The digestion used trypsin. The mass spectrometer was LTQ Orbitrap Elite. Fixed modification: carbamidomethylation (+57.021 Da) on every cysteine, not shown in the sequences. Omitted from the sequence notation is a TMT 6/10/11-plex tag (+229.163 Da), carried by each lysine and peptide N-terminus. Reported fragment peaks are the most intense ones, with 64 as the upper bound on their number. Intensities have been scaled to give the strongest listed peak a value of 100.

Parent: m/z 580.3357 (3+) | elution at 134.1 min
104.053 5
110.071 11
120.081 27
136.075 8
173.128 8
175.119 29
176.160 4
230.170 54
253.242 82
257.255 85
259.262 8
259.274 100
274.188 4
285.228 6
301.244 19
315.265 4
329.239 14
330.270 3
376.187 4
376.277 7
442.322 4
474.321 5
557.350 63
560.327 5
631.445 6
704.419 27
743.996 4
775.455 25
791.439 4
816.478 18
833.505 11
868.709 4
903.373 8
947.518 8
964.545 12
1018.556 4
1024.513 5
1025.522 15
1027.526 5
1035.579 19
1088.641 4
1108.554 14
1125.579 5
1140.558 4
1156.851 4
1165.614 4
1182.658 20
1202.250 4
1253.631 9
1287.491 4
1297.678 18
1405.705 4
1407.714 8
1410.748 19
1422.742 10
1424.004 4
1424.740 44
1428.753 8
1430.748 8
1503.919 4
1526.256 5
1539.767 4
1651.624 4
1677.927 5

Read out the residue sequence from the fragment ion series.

The precursor at m/z 580.3357 with charge 3+ has a neutral mass of 1737.985 Da.

The y ions, taken from the C-terminus, build up from water plus a proton (19.018):
y1 175.119: +156.101 = R
y2 274.188: +99.069 = V
y3 631.445: +357.257 = K(+229.16)
y5 833.505: +202.060 = a gap that could be A + M, or D + S
y6 964.545: +131.040 = M
y7 1035.579: +71.034 = A
y8 1182.658: +147.079 = F
y9 1297.678: +115.020 = D
From the last y ion to the intact peptide (MH+): 441.31 = a gap that could be L/I + V, after taking off the terminal +229.16

b ladder as read from the N-terminus, with a proton (1.007) as the base:
b1 329.239: +328.232 = V with the terminal +229.16
b2 442.322: +113.083 = L/I
b3 557.350: +115.028 = D
b4 704.419: +147.069 = F
b5 775.455: +71.036 = A
b? 1108.554: +333.099 = a gap that could be M(+15.99) + W
(MH+ - H2O) less the final b ion: 612.43 = a gap, not read here

Together the steps give VLDFAM[202.060 Da]KVR, with each open stretch written as its mass. L is written for L/I.

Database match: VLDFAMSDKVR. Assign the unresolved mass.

202.060 = SD (calculated 202.059)
Its calculated mass is 1737.985 Da, and the precursor gives 1737.985.

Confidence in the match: confident
Ion assignments: 104.053 (M immonium), 120.081 (F immonium), 175.119 (y1), 230.170 (intact tag), 274.188 (y2), 301.244 (a1), 329.239 (b1), 376.187 (int LDF), 442.322 (b2), 557.350 (b3), 560.327 (int SDK), 631.445 (y3), 704.419 (b4), 775.455 (b5), 816.478 (y5-17), 833.505 (y5), 947.518 (y6-17), 964.545 (y6), 1018.556 (y7-17), 1035.579 (y7), 1108.554 (b8), 1165.614 (y8-17), 1182.658 (y8), 1297.678 (y9)